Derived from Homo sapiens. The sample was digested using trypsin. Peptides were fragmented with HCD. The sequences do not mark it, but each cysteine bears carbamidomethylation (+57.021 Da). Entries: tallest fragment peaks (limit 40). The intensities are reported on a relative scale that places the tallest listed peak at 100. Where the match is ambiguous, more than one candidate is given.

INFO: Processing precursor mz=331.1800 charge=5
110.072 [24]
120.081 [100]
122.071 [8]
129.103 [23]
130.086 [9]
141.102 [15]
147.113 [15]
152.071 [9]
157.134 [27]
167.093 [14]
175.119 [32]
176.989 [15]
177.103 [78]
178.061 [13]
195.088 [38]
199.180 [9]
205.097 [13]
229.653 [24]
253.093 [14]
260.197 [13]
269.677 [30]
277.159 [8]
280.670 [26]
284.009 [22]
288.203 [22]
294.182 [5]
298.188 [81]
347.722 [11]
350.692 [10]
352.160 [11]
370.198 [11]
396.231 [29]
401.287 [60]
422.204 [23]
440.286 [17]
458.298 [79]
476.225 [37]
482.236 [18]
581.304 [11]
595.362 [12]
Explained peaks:
* 175.12 = y(1) +R
* 288.20 = y(2) +I
* 401.29 = y(3) +L
* 269.68 = y(4)^2 +H
* 595.36 = y(5) +G
* 298.19 = y(5)^2
* 347.72 = y(6)^2 +V
* 482.24 = b(4)
* 581.30 = b(5) +V
* 422.20 = b(7)^2 +FD
* 396.23 = y(7)-17^2
* 167.09 = internal-GH-28
* 195.09 = internal-GH
* 253.09 = internal-DH
* 352.16 = internal-DHV
* 110.07 = immonium H
* 120.08 = immonium F
Peptide call: TKDHVFDNVGHLIR at M+1
Confidence: 0.80
Alternative assignments: TKDHVFDN[Deamidated]VGHLIR (0.05)
Deamidation and a 13C precursor both add about 1 Da.
Source protein: SHC-transforming protein 4 (SHC4, Q6S5L8)
Residues: 582-595
Precursor neutral mass: 1650.864 Da (M+1 peak)